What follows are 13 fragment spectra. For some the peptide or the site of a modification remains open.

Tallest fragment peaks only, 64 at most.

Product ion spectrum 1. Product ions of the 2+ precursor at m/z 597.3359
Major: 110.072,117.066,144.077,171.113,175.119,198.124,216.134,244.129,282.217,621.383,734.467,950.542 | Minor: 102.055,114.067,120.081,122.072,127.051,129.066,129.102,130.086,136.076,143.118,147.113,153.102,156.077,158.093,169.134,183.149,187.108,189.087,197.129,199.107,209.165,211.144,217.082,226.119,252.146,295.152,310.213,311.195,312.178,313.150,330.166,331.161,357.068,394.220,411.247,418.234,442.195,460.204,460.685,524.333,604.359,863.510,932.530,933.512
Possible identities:
  [Carbamidomethyl]-SVSELPIVHR	65%
Fragment matches:
175.12 y1
312.18 y2
411.25 y3
524.33 y4
621.38 y5
311.20 y5++
734.47 y6
863.51 y7
950.54 y8
244.13 b2
331.16 b3
460.20 b4
158.09 y1-NH3
295.15 y2-NH3
394.22 y3-NH3
604.36 y5-NH3
932.53 y8-H2O
933.51 y8-NH3
226.12 b2-H2O
313.15 b3-H2O
442.20 b4-H2O
117.07 a1
216.13 a2
183.15 LP-CO internal
187.11 VS internal
189.09 SE-CO internal
211.14 LP internal
217.08 SE internal
310.21 PIV internal
330.17 SEL internal
102.06 Imm-E
110.07 Imm-H

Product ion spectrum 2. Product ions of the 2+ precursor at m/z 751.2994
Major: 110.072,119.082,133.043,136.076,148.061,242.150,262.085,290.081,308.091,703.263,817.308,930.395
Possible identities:
  ADYESHNLYTC[Carbamidomethyl]E	90%
Fragment matches:
148.06 y1
308.09 y2
703.26 b6
817.31 b7
930.40 b8
290.08 y2-H2O
262.09 TC[Carbamidomethyl] internal
110.07 Imm-H
133.04 Imm-C(cam)
136.08 Imm-Y

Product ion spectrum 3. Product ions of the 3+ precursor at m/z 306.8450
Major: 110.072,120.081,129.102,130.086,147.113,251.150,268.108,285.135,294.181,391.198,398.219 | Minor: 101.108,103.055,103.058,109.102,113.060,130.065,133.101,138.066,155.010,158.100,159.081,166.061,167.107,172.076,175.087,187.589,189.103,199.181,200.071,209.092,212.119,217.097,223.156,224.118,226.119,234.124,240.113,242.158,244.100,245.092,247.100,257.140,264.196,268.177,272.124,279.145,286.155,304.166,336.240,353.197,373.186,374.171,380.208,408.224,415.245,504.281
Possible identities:
  FHLINFK	95%
Fragment matches:
147.11 y1
294.18 y2
408.22 y3
285.14 b2
398.22 b3
129.10 y1-H2O
130.09 y1-NH3
391.20 y3-NH3
504.28 y4-NH3
380.21 b3-H2O
257.14 a2
223.16 HL-CO internal
251.15 HL internal
101.11 Imm-K
110.07 Imm-H
120.08 Imm-F

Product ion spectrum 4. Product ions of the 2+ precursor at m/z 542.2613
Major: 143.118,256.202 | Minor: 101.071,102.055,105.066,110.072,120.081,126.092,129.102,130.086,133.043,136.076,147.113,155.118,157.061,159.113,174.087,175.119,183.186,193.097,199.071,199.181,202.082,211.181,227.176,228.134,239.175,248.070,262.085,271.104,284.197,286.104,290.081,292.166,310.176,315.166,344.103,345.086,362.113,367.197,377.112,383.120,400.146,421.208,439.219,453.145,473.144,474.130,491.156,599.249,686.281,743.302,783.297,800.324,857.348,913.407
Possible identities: not identified

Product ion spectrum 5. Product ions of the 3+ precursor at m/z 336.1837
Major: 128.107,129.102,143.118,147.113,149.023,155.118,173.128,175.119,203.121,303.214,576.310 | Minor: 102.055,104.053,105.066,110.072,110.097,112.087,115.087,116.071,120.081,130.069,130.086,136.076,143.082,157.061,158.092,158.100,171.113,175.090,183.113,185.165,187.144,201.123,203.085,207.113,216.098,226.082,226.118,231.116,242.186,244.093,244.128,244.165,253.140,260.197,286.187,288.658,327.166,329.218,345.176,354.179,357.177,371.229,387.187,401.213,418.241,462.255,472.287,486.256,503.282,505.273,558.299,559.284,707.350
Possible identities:
  SIVMASDKR	99%
Fragment matches:
175.12 y1
303.21 y2
418.24 y3
505.27 y4
253.14 y4++
576.31 y5
288.66 y5++
707.35 y6
354.18 y6++
201.12 b2
158.09 y1-NH3
286.19 y2-NH3
401.21 y3-NH3
558.30 y5-H2O
559.28 y5-NH3
345.18 y6-H2O++
183.11 b2-H2O
173.13 a2
175.09 MA-CO internal
203.09 MA internal
203.12 VM-CO internal
231.12 VM internal
244.13 DK internal
104.05 Imm-M
112.09 Imm-R-NH3

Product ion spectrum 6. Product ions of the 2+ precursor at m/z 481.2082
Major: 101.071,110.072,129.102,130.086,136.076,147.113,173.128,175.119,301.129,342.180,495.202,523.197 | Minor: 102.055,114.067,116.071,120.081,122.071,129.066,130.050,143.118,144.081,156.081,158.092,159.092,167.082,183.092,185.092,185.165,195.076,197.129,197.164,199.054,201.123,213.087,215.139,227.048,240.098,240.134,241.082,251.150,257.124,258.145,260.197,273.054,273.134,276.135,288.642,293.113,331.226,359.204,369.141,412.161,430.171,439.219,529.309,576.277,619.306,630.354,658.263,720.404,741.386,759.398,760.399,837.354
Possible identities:
  C[Pyro-carbamidomethyl]ELHYEK	45%
Fragment matches:
147.11 y1
439.22 y3
576.28 y4
288.64 y4++
273.05 b2
523.20 b4
129.10 y1-H2O
130.09 y1-NH3
258.15 y2-H2O
495.20 a4
412.16 HYE-H2O internal
430.17 HYE internal
102.06 Imm-E
110.07 Imm-H
136.08 Imm-Y

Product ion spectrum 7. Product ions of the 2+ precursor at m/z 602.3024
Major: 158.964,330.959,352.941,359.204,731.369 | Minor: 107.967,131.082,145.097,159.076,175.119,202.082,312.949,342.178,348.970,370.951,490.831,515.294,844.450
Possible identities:
  SASNLESGVPSR	99%
Fragment matches:
175.12 y1
359.20 y3
515.29 y5
731.37 y7
844.45 y8
159.08 b2
342.18 y3-NH3
131.08 a2

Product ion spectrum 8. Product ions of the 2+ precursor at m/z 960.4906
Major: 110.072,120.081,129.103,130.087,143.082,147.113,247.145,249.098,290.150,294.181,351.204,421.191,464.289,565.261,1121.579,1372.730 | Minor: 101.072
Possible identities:
  [Carbamyl]-VFMQHIDVLENSLGFK	85%
Fragment matches:
147.11 y1
294.18 y2
351.20 y3
464.29 y4
1121.58 y10
143.08 b1
290.15 b2
421.19 b3
129.10 y1-H2O
130.09 y1-NH3
101.07 Imm-Q
110.07 Imm-H
120.08 Imm-F

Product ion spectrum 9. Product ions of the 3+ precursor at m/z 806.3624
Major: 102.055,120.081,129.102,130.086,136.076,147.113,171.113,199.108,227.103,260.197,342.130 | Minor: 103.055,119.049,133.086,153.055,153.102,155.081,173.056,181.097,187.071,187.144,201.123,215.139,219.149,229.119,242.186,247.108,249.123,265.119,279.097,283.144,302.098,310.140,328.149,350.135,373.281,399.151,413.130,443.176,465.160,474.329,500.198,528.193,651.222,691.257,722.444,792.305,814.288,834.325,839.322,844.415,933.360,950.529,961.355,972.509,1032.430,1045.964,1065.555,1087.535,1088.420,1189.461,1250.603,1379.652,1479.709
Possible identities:
  TPEDGEYFVEYDGGNTFTILK plus a sodium ion in place of a proton (+21.982 Da), site not determined	90%
Fragment matches:
147.11 y1
260.20 y2
373.28 y3
187.14 y3++
474.33 y4
722.44 y6
950.53 y9
1087.54 y10
1250.60 y11
1379.65 y12
199.11 b2
328.15 b3
443.18 b4
500.20 b5
792.31 b7
129.10 y1-H2O
130.09 y1-NH3
242.19 y2-H2O
181.10 b2-H2O
310.14 b3-H2O
171.11 a2
173.06 DG internal
187.07 GE internal
201.12 VE-CO internal
215.14 TI internal
227.10 PE internal
229.12 VE internal
249.12 TF internal
302.10 EDG internal
342.13 PED internal
350.14 GEY internal
399.15 PEDG internal
465.16 DGEY internal
528.19 PEDGE internal
691.26 PEDGEY internal
102.06 Imm-E
120.08 Imm-F
136.08 Imm-Y

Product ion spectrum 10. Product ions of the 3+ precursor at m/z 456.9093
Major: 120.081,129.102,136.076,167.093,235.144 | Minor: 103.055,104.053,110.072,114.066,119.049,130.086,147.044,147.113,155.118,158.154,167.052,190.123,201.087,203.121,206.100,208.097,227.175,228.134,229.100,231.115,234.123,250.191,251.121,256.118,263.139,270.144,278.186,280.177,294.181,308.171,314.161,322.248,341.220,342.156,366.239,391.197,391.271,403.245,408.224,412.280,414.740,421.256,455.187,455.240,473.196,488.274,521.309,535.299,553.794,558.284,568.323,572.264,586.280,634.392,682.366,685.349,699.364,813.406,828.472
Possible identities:
  YVMFH[Carbamidomethyl]LINFK	90%
Fragment matches:
147.11 y1
294.18 y2
408.22 y3
521.31 y4
634.39 y5
828.47 y6
414.74 y6++
488.27 y7++
553.79 y8++
263.14 b2
129.10 y1-H2O
130.09 y1-NH3
391.20 y3-NH3
235.14 a2
203.12 VM-CO internal
227.18 LI internal
228.13 IN internal
231.12 VM internal
280.18 H[Carbamidomethyl]L-CO internal
308.17 H[Carbamidomethyl]L internal
314.16 FH[Carbamidomethyl]-CO internal
341.22 LIN internal
342.16 FH[Carbamidomethyl] internal
421.26 H[Carbamidomethyl]LI internal
455.24 FH[Carbamidomethyl]L internal
473.20 MFH[Carbamidomethyl] internal
535.30 H[Carbamidomethyl]LIN internal
568.32 FH[Carbamidomethyl]LI internal
572.26 VMFH[Carbamidomethyl] internal
586.28 MFH[Carbamidomethyl]L internal
104.05 Imm-M
110.07 Imm-H
120.08 Imm-F
136.08 Imm-Y

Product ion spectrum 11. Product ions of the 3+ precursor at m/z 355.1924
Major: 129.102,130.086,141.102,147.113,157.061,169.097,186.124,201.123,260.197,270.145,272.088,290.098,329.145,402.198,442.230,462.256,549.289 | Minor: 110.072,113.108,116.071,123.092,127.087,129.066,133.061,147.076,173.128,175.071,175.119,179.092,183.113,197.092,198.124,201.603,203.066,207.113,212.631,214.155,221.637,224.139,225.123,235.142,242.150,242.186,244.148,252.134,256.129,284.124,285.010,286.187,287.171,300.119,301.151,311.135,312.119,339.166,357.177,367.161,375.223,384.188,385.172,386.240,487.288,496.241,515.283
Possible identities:
  [Carbamidomethyl]-TKDLSSDIK	65%
  TK[Carbamidomethyl]DLSSDIK	10%
The peaks do not settle the modification site.
Fragment matches (top candidate):
147.11 y1
260.20 y2
375.22 y3
462.26 y4
549.29 y5
287.17 b2
402.20 b3
201.60 b3++
515.28 b4
129.10 y1-H2O
130.09 y1-NH3
242.19 y2-H2O
270.15 b2-NH3
384.19 b3-H2O
385.17 b3-NH3
487.29 a4
147.08 SS-CO internal
157.06 SS-H2O internal
173.13 LS-CO internal
175.07 SS internal
183.11 LS-H2O internal
201.12 LS internal
203.07 SD internal
272.09 SSD-H2O internal
290.10 SSD internal

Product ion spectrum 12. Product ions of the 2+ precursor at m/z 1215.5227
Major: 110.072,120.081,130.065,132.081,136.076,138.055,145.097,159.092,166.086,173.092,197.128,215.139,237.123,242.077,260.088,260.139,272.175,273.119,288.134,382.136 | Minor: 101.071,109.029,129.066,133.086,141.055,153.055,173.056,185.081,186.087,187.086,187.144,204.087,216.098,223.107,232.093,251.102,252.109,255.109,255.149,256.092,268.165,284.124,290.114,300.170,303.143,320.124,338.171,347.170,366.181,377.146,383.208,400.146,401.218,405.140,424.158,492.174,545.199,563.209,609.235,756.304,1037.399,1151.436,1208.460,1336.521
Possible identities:
  DGSYSAFGDHNGQGQGNTWLTAF	90%
Fragment matches:
166.09 y1
237.12 y2
338.17 y3
173.06 b2
260.09 b3
1037.40 b10
1151.44 b11
1208.46 b12
1336.52 b13
242.08 b3-H2O
405.14 b4-H2O
492.17 b5-H2O
563.21 b6-H2O
232.09 a3
145.10 TA-CO internal
173.09 TA internal
186.09 GQ internal
187.14 LT-CO internal
197.13 LT-H2O internal
215.14 LT internal
216.10 NT internal
223.11 SY-CO internal
251.10 SY internal
252.11 HN internal
255.11 GNT-H2O internal
260.14 TW-CO internal
272.18 WL-CO internal
273.12 GNT internal
288.13 TW internal
300.17 WL internal
320.12 FGD internal
383.21 TWL-H2O internal
401.22 TWL internal
424.16 GDHN internal
101.07 Imm-Q
110.07 Imm-H
120.08 Imm-F
136.08 Imm-Y
159.09 Imm-W

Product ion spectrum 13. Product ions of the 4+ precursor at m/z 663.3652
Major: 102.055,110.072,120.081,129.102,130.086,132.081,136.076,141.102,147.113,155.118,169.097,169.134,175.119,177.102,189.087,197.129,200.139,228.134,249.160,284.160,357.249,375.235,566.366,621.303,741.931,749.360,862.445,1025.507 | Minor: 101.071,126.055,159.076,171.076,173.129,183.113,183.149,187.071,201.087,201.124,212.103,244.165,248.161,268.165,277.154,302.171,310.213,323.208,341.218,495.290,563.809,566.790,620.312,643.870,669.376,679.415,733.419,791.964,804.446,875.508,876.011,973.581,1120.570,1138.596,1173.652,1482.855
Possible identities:
  [Carbamidomethyl]-GLLSSAEGEPAVPVLSNHRPPQPLK	35%
Fragment matches:
147.11 y1
357.25 y3
679.42 y6
1173.65 y10
643.87 y11++
1482.86 y13
741.93 y13++
875.51 y16++
228.13 b2
341.22 b3
129.10 y1-H2O
130.09 y1-NH3
733.42 y13-NH3++
323.21 b3-H2O
1138.60 b22-H2O++
200.14 a2
268.17 PAV internal
310.21 PVL internal
101.07 Imm-Q
102.06 Imm-E
110.07 Imm-H
876.01 y16++ isotope

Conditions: Sample source (organism): Rattus norvegicus. Digest: trypsin.